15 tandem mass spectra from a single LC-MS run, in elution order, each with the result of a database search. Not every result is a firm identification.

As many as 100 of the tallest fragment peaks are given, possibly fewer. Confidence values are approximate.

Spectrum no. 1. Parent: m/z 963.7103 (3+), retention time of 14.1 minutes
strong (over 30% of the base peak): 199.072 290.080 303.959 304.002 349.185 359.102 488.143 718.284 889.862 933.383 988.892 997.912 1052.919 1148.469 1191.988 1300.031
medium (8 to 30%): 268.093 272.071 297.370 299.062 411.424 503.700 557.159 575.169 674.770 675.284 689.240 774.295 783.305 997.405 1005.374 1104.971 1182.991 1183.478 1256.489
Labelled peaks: y3 +SSR at 349.19, y9 at 1005.37, y12^2 +SQQ at 674.77, y13^2 +S at 718.28, y16^2 +SQQ at 889.86, y17^2 +S at 933.38, y18^2 +Q at 997.41, y20^2 +SQ at 1104.97, y21^2 +S at 1148.47, y22^2 +S at 1191.99, y23^2 +E at 1256.49, y24^2 +S at 1300.03, b2 +EC[Carbamidomethyl] at 290.08, y18-NH3^2 at 988.89, y19-NH3^2 at 1052.92, y22-H2O^2 at 1182.99, y22-NH3^2 at 1183.48, b2-H2O at 272.07, b3-H2O at 359.10, b4-H2O at 488.14, b5-H2O at 575.17, y18^2 iso1 at 997.91
Peptide matches:
1. EC[Carbamidomethyl]SESSSQQSSQQSSQQSSHDDDSSR via the M+1 peak - 0.90

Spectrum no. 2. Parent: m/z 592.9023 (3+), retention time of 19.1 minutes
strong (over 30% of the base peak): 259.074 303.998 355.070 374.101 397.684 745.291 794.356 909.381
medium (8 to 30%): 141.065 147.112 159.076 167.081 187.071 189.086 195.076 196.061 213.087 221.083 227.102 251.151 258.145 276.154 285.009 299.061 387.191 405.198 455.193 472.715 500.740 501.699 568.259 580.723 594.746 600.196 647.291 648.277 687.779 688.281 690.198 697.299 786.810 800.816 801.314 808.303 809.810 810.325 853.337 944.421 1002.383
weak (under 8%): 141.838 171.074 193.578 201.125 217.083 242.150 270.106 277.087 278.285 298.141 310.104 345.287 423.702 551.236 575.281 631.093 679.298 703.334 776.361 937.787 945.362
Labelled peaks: y5 at 648.28, y6 +C[Carbamidomethyl] at 808.30, y7 +H at 945.36, y8 +G at 1002.38, y8^2 at 501.70, y9^2 +V at 551.24, y10^2 +S at 594.75, y12^2 +GE at 687.78, y13^2 +D at 745.29, y14^2 +E at 809.81, y15^2 +S at 853.34, b2 +AS at 159.08, y14-H2O^2 at 800.82, y14-NH3^2 at 801.31, b2-H2O at 141.07, b3-H2O at 270.11, y12^2 iso1 at 688.28
Peptide matches:
1. ASEDGESVGHC[Carbamidomethyl]PSC[Carbamidomethyl]Q[Deamidated]R - 0.90

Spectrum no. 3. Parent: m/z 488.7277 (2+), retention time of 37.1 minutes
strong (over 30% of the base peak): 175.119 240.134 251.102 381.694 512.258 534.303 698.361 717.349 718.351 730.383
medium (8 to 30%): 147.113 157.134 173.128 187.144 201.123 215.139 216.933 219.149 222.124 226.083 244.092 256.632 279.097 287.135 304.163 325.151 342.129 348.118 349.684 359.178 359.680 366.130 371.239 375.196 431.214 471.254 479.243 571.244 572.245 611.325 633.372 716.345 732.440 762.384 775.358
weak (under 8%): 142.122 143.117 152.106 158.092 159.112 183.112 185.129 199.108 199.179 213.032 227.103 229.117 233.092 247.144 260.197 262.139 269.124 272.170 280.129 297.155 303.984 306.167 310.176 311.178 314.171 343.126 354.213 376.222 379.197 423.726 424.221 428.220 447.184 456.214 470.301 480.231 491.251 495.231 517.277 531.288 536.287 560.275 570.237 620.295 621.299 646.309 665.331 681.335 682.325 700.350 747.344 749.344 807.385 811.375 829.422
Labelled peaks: y1 +R at 175.12, y2 +E at 304.16, y3 +A at 375.20, y4 +H at 512.26, y4^2 at 256.63, y5 +V at 611.33, y5^2 at 306.17, y6 +S at 698.36, y6^2 at 349.68, y7^2 +Y at 431.21, b2 +DY at 279.10, b3 +S at 366.13, y1-NH3 at 158.09, y2-NH3 at 287.14, y4-NH3 at 495.23, y6-NH3 at 681.34, b3-H2O at 348.12, b4-H2O at 447.18, a2 at 251.10
Peptide matches:
1. DYSVHAER - 0.99

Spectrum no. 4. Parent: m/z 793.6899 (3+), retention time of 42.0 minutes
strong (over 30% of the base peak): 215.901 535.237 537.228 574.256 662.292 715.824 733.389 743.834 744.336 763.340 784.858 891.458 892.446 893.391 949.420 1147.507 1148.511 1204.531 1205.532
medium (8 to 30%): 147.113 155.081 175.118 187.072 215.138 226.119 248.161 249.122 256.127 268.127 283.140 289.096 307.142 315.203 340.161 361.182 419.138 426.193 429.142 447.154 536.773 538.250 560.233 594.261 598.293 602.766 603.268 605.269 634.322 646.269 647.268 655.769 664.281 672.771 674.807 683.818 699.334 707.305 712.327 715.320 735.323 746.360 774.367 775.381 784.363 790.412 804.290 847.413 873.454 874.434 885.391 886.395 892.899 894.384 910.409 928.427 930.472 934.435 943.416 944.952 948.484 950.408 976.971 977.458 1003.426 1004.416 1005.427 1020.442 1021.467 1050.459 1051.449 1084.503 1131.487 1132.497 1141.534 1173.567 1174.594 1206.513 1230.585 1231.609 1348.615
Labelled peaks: y1 +K at 147.11, y3 +PA at 315.20, y7 at 746.36, y8 +T at 847.41, y9 +S at 934.44, y10 +S at 1021.47, y13 +PTE at 1348.62, y13^2 at 674.81, y18^2 at 910.41, b4 at 447.15, b5 +I at 560.23, y11-H2O at 1132.50, y21-NH3^2 at 1051.45, b4-H2O at 429.14
Peptide matches:
1. EMGEIPGESTPTESSTESSQPAK - 0.90

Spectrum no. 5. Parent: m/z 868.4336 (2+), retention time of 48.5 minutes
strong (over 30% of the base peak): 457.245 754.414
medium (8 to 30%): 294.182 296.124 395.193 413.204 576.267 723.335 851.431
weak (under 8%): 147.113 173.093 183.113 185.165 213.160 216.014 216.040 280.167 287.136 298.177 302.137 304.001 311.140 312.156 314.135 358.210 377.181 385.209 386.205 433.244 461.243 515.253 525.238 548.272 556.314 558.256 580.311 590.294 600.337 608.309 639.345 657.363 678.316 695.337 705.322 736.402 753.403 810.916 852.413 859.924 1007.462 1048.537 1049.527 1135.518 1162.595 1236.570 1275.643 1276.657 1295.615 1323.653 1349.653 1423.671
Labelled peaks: y9 at 1007.46, y10 +Q at 1135.52, y11 +T at 1236.57, y12 +L at 1349.65, b2 +TA at 173.09, b3 +N at 287.14, b4 +V at 386.21, b6 +LT at 600.34, a4 at 358.21
Peptide matches:
1. TANVLTQTC[Carbamidomethyl]GLQTGDR via the M+1 peak - 0.80

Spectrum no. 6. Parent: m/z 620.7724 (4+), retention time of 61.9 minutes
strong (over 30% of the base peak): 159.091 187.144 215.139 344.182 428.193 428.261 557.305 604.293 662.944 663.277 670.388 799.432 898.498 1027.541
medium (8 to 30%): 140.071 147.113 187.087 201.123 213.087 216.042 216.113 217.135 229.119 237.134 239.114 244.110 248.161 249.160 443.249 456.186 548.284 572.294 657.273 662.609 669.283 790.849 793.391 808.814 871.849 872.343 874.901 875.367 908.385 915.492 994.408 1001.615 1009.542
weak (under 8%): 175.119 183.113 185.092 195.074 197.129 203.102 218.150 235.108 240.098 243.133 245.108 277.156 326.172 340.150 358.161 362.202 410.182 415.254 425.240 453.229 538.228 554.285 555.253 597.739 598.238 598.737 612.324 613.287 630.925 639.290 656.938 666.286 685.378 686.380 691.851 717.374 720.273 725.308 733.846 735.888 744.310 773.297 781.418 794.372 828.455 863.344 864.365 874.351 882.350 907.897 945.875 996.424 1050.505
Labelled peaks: y1 +K at 147.11, y2 +A at 218.15, y6 at 604.29, y7 +L at 717.37, y10 +DAF at 1050.51, y14^2 at 790.85, y16^2 +SF at 907.90, b2 +VH at 237.13, b5 +N[Deamidated]DA at 538.23, b6 +Q at 666.29, b13^2 at 773.30, b14^2 +A at 808.81, b15^2 +F at 882.35, y2-NH3 at 201.12, b18-NH3^2 at 994.41
Peptide matches:
1. VHN[Deamidated]DAQSFDYDHDAFLGAEEAK - 0.85

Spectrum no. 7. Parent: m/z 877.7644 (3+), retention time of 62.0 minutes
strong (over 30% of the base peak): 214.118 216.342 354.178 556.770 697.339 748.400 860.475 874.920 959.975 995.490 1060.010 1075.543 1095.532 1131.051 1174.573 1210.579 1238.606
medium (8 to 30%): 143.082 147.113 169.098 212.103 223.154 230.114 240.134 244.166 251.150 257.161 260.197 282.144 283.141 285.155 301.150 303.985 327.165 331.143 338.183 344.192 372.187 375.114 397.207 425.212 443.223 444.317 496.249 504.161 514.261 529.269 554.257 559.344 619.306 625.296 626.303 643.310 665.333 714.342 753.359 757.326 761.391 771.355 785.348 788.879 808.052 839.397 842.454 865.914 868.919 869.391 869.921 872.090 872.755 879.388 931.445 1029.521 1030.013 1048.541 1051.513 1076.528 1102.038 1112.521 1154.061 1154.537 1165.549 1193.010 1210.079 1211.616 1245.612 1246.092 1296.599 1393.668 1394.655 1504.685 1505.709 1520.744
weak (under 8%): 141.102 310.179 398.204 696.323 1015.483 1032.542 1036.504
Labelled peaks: y1 +K at 147.11, y2 +P at 244.17, y5 +VM[Oxidation]E at 619.31, y9 at 1015.48, y10 +P at 1112.52, y10^2 at 556.77, y13 +PPS at 1393.67, y13^2 at 697.34, b6 at 748.40, b9 +PTE at 1075.54, b10 +Y at 1238.61, b9-H2O^2 at 529.27, precursor-NH3^3 at 872.09
Peptide matches:
1. YRSEVLPTEYPPSPP[Oxidation]APDVM[Oxidation]EPK - 0.20
2. YRSEVLPTEYPPSPPAP[Oxidation]DVM[Oxidation]EPK - 0.20

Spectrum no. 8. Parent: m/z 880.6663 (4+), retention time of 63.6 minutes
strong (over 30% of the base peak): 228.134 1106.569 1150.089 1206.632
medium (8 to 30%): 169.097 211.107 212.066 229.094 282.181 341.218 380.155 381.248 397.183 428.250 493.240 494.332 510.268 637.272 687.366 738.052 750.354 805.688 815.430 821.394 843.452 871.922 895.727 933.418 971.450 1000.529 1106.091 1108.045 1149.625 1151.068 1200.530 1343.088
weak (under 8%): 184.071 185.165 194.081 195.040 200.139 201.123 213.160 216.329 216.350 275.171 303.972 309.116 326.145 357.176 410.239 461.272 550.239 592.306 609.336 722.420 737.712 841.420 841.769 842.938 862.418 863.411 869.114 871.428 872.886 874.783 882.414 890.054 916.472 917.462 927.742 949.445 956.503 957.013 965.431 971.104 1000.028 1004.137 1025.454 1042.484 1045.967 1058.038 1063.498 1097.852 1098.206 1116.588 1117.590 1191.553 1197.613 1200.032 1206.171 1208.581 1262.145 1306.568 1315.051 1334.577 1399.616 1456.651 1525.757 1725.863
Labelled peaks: y4 at 550.24, y5 +S at 637.27, y6 +L at 750.35, y7 +A at 821.39, y8 +Q at 949.45, y9 +N at 1063.50, y11 +GA at 1191.55, y12 +D at 1306.57, y21^2 at 1200.03, y24^2 +GNN[Deamidated] at 1343.09, y24^3 at 895.73, y25^2 +I at 1399.62, y25^3 at 933.42, y26^3 +I at 971.10, y27^3 +V at 1004.14, y30^3 +PAI at 1097.85, b2 +NN at 229.09, b3 +P at 326.15, b4 +A at 397.18, b5 +I at 510.27, b6 +V at 609.34, b7 +I at 722.42, y24-NH3^2 at 1334.58, b2-NH3 at 212.07, b3-NH3 at 309.12, b4-NH3 at 380.16, b5-NH3 at 493.24, b6-NH3 at 592.31, y21^2 iso1 at 1200.53
Peptide matches:
1. NNPAIVIIGNN[Deamidated]GQIHYDHQNDGANQALSSC[Carbamidomethyl]QR - 0.65
2. NNPAIVIIGN[Deamidated]NGQIHYDHQNDGANQALSSC[Carbamidomethyl]QR - 0.10
3. NNPAIVIIGNNGQIHYDHQN[Deamidated]DGANQALSSC[Carbamidomethyl]QR - 0.10

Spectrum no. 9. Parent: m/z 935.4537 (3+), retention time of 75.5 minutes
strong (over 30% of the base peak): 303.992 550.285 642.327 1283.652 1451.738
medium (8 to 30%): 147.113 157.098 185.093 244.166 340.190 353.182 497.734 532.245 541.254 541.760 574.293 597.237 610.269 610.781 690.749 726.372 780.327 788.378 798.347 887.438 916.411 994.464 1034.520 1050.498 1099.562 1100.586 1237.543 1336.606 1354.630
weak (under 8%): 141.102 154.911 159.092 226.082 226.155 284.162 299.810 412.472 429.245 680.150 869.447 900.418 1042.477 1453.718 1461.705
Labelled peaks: y1 +K at 147.11, y2 +P at 244.17, y4 +GQ at 429.25, y7 +AC[Carbamidomethyl]Q at 788.38, y8 +V at 887.44, y9 +Y at 1050.50, y13 at 1461.71, b5 at 574.29, y2-H2O at 226.16, y18-NH3^2 at 994.46
Peptide matches:
1. FSPLEPGATPTDEPNSLYVAC[Carbamidomethyl]QGQPK via the M+1 peak - 0.90

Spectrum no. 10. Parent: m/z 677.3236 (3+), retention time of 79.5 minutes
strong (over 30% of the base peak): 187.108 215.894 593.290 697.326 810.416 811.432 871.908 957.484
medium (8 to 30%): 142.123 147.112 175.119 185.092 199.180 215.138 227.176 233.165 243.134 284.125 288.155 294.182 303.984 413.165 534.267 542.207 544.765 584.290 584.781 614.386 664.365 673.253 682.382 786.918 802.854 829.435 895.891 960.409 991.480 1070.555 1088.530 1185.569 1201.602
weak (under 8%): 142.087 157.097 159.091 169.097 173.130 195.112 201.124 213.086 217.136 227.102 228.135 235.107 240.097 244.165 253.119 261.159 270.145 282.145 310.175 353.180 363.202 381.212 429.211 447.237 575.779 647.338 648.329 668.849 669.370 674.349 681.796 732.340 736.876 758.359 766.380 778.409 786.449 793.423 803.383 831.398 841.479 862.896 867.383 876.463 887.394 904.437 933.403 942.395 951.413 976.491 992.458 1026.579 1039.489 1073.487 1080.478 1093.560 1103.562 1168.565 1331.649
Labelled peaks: y1 +K at 147.11, y2 +Y at 310.18, y3 +H at 447.24, y4 +S at 534.27, y5 +Y at 697.33, y6 +I at 810.42, y7 +F at 957.48, y8 +L at 1070.56, y9 +M at 1201.60, y14^2 at 871.91, b2 +TK[Carboxymethyl] at 288.16, b8 at 960.41, b9 +L at 1073.49, y14-H2O^2 at 862.90, b2-H2O at 270.15, b8-H2O at 942.40, int(PAD) at 284.13, int(PADE) at 413.17, int(PADEE) at 542.21, int(PADEEM) at 673.25
Peptide matches:
1. TK[Carboxymethyl]PADEEMLFIYSHYK - 0.75

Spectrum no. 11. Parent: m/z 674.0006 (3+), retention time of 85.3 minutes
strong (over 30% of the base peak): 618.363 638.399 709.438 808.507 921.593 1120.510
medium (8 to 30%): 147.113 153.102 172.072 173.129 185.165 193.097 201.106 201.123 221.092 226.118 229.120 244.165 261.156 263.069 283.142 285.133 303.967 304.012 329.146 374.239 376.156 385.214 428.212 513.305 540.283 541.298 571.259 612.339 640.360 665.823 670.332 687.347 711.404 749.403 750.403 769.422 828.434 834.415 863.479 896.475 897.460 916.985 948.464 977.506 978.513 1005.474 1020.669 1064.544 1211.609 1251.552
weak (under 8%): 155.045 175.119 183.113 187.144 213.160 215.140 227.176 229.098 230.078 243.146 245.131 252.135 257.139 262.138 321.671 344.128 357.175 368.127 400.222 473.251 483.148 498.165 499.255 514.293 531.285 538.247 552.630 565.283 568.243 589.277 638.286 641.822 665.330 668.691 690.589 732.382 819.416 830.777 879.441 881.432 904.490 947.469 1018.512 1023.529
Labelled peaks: y1 +R at 175.12, y4 +TYT at 540.28, y5 +F at 687.35, y6 +F at 834.42, y7 +N at 948.46, y8 +G at 1005.47, y9 +D at 1120.51, y10 +M at 1251.55, y5-NH3 at 670.33, y15-H2O^2 at 879.44, b7-NH3 at 750.40, a2 at 215.14
Peptide matches:
1. IQ[Deamidated]GRTIPMDGNFFTYTR via the M+2 peak - 0.80

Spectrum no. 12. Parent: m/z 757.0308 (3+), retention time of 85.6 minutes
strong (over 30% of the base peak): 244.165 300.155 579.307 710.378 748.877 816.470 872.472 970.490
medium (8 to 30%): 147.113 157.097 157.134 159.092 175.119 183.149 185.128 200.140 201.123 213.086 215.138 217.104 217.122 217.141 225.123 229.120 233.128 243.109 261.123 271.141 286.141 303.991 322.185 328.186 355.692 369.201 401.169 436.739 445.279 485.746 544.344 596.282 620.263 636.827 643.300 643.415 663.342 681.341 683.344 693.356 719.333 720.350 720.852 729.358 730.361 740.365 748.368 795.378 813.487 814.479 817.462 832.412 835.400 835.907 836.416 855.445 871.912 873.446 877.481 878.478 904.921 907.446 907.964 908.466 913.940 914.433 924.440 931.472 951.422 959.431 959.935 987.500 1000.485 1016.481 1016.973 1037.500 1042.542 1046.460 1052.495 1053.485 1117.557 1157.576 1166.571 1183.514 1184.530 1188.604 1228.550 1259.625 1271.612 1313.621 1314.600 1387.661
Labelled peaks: y1 +R at 175.12, y3 +HG at 369.20, y6 +PMI at 710.38, y6^2 at 355.69, y7 +Y at 873.45, y8 +P at 970.49, y8^2 at 485.75, y9 +F at 1117.56, y10 +A at 1188.60, y11 +A at 1259.63, b2 +LA at 185.13, b3 +D at 300.16, y4-NH3^2 at 233.13, y6-NH3 at 693.36, a2 at 157.13, int(DLG) at 286.14
Peptide matches:
1. LADLGYGC[Carbamidomethyl]GTAAFPYPMIHGR via the M+2 peak - 0.99

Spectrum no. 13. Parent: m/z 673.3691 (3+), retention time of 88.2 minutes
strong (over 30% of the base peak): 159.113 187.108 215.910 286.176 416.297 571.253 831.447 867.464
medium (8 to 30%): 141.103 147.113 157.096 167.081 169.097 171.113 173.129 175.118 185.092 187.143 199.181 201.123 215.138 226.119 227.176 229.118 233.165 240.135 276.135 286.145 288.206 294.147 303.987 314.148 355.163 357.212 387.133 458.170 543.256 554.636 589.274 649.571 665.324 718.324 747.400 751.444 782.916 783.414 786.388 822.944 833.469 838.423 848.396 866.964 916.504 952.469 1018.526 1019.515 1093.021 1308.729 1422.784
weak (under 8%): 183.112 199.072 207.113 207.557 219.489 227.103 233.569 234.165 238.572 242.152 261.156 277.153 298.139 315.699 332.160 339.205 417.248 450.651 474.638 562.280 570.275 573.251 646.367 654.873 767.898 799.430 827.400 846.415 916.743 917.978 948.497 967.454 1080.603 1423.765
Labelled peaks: y1 +K at 147.11, y3 +LR at 416.30, y6 +STF at 751.44, y9 +N[Deamidated]LT at 1080.60, y14^2 at 747.40, y15^2 +A at 782.92, y16^2 +P at 831.45, y17^2 +A at 866.96, y18^2 +V at 916.50, b2 +SV at 187.11, b3 +V at 286.18, b4 +A at 357.21, b2-H2O at 169.10, b4-H2O at 339.21, a2 at 159.11, int(APA) at 240.14, int(PAAD) at 355.16, y15^2 iso1 at 783.41, y17^2 iso1 at 867.46
Peptide matches:
1. SVVAPAADGGLN[Deamidated]LTSTFLRK - 0.95

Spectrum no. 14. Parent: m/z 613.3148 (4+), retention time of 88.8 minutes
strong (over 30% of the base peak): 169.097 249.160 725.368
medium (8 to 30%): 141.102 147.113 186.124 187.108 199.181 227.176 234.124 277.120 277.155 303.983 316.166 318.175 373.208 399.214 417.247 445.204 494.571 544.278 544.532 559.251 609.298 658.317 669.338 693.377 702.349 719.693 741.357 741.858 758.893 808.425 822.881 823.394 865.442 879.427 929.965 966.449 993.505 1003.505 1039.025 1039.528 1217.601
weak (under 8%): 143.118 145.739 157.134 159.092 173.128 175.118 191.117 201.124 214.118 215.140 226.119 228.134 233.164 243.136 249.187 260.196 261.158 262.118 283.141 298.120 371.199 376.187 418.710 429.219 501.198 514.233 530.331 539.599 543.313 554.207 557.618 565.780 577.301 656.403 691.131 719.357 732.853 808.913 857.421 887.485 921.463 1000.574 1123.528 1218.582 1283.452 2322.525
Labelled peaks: y1 +K at 147.11, y2 +N at 261.16, y3 +G at 318.18, y4 +V at 417.25, y5 +L at 530.33, y7 +DY at 808.43, y9 +GQ at 993.51, y10^2 +H at 565.78, y11 +S at 1217.60, y11^2 at 609.30, y12^2 +K[Carboxymethyl] at 702.35, y13^2 +L at 758.89, y15^2 +NV at 865.44, y15^3 at 577.30, y16^2 +E at 929.97, y17^2 +F at 1003.51, y17^3 at 669.34, y18^2 +A at 1039.03, y19^3 +P at 725.37, y19^4 at 544.28, b2 +YL at 277.16, b15^2 at 879.43, y16-NH3^2 at 921.46, a2 at 249.16, int(PA-CO) at 141.10, int(PA) at 169.10, int(NV-CO) at 186.12, int(NV) at 214.12, int(FE) at 277.12, int(PAF) at 316.17, int(PAFEN) at 559.25, int(PAFENV) at 658.32, y19^4 iso1 at 544.53, y18^2 iso1 at 1039.53
Peptide matches:
1. YLPAFENVLK[Carboxymethyl]SHGQDYLVGNK - 0.75

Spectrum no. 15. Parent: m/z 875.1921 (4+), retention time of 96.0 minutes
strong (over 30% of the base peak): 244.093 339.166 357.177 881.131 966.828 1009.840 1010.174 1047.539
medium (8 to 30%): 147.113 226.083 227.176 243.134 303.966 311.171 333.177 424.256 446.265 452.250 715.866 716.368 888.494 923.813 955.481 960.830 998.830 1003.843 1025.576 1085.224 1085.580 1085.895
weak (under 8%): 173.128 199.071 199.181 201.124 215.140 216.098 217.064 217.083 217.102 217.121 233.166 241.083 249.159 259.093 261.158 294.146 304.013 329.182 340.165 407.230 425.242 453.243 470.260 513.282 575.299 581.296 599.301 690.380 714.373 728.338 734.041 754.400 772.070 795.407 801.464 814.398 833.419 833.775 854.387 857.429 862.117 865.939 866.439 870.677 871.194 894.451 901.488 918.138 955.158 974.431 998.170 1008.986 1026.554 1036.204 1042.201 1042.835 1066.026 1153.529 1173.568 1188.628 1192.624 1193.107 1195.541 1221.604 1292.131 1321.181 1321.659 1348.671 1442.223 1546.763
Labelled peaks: y1 +K at 147.11, y3 +GE at 333.18, y4 +L at 446.27, y5 +E at 575.30, y7 +LL at 801.46, y8 +S at 888.49, y9 +H at 1025.58, y9^2 at 513.28, y10 +Y at 1188.63, y12^2 +N[Deamidated]Q at 716.37, y13 +D at 1546.76, y15^2 +QI at 894.45, y19^3 at 772.07, y20^2 +A at 1193.11, y21^3 +I at 833.42, y23^2 +GS at 1321.66, y26^3 +EEQ at 1010.17, b2 +EN at 244.09, b3 +L at 357.18, b4 +L at 470.26, b5 +E at 599.30, b6 +E at 728.34, b2-H2O at 226.08, b3-H2O at 339.17, b4-H2O at 452.25, b4-NH3 at 453.24, b5-H2O at 581.30, a2 at 216.10, a3 at 329.18, precursor-H2O^4 at 870.68, int(SI-CO) at 173.13, int(LL-CO) at 199.18, int(SI) at 201.12, int(LE-CO) at 215.14, int(LL) at 227.18, int(EE-H2O) at 241.08, int(LE) at 243.13, int(EE) at 259.09
Peptide matches:
1. ENLLEEQGSIALRQEQIDN[Deamidated]QYHSLLELGEK - 0.50
2. ENLLEEQGSIALRQEQIDNQ[Deamidated]YHSLLELGEK - 0.15
3. ENLLEEQGSIALRQEQ[Deamidated]IDNQYHSLLELGEK - 0.15

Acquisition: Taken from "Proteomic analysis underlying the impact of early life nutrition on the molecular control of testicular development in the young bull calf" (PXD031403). The sample material stems from Bos taurus. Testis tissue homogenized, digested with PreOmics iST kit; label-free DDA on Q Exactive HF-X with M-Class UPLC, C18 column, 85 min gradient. The sample: material: testes parenchyma. The protein sample was treated with trypsin for digestion. The method of fragmentation was HCD.